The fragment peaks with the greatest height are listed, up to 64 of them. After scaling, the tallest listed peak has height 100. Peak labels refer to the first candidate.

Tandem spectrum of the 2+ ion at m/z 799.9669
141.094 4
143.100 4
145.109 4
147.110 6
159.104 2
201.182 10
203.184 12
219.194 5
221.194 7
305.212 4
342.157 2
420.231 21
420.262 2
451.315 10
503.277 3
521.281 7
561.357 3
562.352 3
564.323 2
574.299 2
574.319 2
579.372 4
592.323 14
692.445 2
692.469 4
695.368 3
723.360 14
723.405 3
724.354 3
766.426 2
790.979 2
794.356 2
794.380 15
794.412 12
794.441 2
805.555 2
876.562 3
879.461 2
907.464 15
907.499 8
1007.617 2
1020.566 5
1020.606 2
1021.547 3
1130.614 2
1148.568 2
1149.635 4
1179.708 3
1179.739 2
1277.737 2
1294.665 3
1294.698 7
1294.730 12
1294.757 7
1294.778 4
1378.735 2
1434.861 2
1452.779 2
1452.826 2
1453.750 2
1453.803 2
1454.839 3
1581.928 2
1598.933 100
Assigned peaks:
y1 +K[iTRAQ8plex]	451.32
y2 +Q	579.37
y3 +L	692.47
y4 +L	805.56
y5 +A	876.56
y6 +M	1007.62
y8 +TA	1179.71
b1 +[iTRAQ8plex]-D	420.23
b2 +T	521.28
b3 +A	592.32
b4 +M	723.36
b5 +A	794.41
b6 +L	907.50
b7 +L	1020.57
y2-H2O	561.36
y2-NH3	562.35
b2-H2O	503.28
b3-H2O	574.32
b8-H2O	1130.61
a3	564.32
a4	695.37
p-H2O 2+	790.98
p	1598.93
tag ion	305.21
b4 isotope	724.35
Match: [iTRAQ8plex]-DTAMALLQK[iTRAQ8plex], probability 99%
PTMs: an iTRAQ 8-plex tag on the N-terminus and an iTRAQ 8-plex tag on K9
Chemical formula: C56[13C]14H123N17[15N]2O20S
Theoretical neutral mass: 1597.9323 Da
Share of listed intensity explained: 58%
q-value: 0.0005
From protein: A-type ATP synthase subunit A (atpA, A0A097QSG0)
Position in protein: 457-465
Species: Thermococcus eurythermalis
Precursor neutral mass: 1597.919 Da
Residues whose order the peaks leave open: none

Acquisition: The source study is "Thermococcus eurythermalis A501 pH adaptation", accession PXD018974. The sample material stems from Thermococcus eurythermalis. The proteome of the piezophilic hyperthermophilic archaeon Thermococcus eurythermalis A501 was profiled to study cross-stress adaptation. This dataset covers pH adaptation: cells grown at low pH (pH 4) or high pH (pH 9), compared with optimal conditions (85°C, pH 7, 2.3% NaCl), with four replicate cultures per condition quantified by 8-plex iTRAQ. Conditions of this sample: strain: A501; material: cells; medium: Thermococcales rich medium; time: mid-exponential phase; mixed conditions: pH 4, pH 7 (control), pH 9; genome: CP008887-CP008888. The proteins were cleaved with trypsin. Recorded on TripleTOF 5600.